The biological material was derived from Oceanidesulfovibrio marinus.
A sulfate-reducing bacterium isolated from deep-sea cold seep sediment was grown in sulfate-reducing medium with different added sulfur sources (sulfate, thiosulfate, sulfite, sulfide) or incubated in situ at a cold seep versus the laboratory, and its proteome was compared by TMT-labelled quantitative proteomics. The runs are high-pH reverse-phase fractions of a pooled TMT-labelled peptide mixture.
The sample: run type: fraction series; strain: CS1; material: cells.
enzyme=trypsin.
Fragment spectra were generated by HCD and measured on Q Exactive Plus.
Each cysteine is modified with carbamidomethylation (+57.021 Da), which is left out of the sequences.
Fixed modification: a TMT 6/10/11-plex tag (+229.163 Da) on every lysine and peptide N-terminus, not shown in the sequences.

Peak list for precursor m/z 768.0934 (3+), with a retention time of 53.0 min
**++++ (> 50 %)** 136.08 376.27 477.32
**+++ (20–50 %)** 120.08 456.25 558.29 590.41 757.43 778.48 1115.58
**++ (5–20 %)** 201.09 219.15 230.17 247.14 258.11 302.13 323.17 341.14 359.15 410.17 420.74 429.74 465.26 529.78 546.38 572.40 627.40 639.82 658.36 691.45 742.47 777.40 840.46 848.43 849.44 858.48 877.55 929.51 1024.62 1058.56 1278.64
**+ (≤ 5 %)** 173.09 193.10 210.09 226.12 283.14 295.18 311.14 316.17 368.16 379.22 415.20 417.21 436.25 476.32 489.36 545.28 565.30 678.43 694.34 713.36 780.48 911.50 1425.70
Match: GEEIVTAEGYFVSTITK (confidence 99%)
Chemical formula: C99[13C]8H170N20[15N]2O33
Share of listed intensity explained: 69%
Backbone bonds with an ion: 14 of 16
What each peak is:
m/z 376.27: y1+
m/z 477.32: y2+
m/z 590.41: y3+
m/z 691.45: y4+
m/z 778.48: y5+
m/z 877.55: y6+
m/z 1024.62: y7+
m/z 545.28: b3+
m/z 658.36: b4+
m/z 757.43: b5+
m/z 858.48: b6+
m/z 929.51: b7+
m/z 1058.56: b8+
m/z 1115.58: b9+
m/z 1278.64: b10+
m/z 1425.70: b11+
m/z 572.40: y3-H2O+
m/z 840.46: b6-H2O+
m/z 911.50: b7-H2O+
m/z 173.09: int(TA)
m/z 201.09: int(AE)
m/z 219.15: int(FV-CO)
m/z 247.14: int(FV)
m/z 258.11: int(AEG)
m/z 283.14: int(YF-CO)
m/z 302.13: int(TAE)
m/z 311.14: int(YF)
m/z 359.15: int(TAEG)
m/z 368.16: int(GYF)
m/z 120.08: immonium F
m/z 136.08: immonium Y
m/z 230.17: cleaved tag